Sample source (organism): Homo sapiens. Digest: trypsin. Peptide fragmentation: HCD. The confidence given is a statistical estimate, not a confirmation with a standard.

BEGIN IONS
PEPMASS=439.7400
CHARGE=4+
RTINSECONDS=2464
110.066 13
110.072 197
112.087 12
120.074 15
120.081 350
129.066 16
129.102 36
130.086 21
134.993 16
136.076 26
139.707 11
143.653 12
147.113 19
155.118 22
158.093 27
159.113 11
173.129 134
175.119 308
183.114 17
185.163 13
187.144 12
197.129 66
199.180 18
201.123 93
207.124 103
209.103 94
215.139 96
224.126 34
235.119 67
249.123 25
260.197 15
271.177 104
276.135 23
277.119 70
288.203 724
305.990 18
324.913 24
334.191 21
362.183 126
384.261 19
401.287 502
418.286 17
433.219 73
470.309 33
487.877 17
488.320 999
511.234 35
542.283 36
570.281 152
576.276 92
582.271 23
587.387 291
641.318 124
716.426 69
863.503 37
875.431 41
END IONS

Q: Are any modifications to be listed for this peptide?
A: The answer is yes: deamidation on Q10.

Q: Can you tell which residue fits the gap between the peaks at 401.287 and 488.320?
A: Between the peaks lies a gap of 87.033, matching serine (S), for which the residue mass is 87.032.

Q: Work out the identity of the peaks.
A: 110.072 imm H; 112.087 imm R-NH3; 120.081 imm F; 158.093 y1-NH3; 173.129 int. SL-CO; 175.119 y1; 183.114 int. SL-H2O; 201.123 int. SL; 207.124 int. PH-CO; 209.103 int. HA; 215.139 a2; 235.119 int. PH; 249.123 int. FQ(+0.98)-CO; 271.177 y2-NH3; 277.119 int. FQ(+0.98); 288.203 y2; 334.191 y8^3; 362.183 b3-H2O; 384.261 y3-NH3; 401.287 y3; 433.219 b4-H2O; 470.309 y4-H2O; 488.320 y4; 511.234 int. PHFQ(+0.98); 570.281 b5-H2O; 576.276 b10-H2O^2; 587.387 y5; 641.318 b6-H2O; 716.426 y6; 863.503 y7; 875.431 b8-H2O

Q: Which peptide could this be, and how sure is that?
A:
- ELHAHAPHFQ(+0.98)VSLLR [0.98]

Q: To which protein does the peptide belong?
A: Mucin-20 (MUC20, Q8N307), residues 691 to 705.

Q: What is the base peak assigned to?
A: That peak, m/z 488.320, is y4: the last 4 residues (SLLR), charge 1+.

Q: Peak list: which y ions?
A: y1, y2, y3, y4, y5, y6, y7 and y8.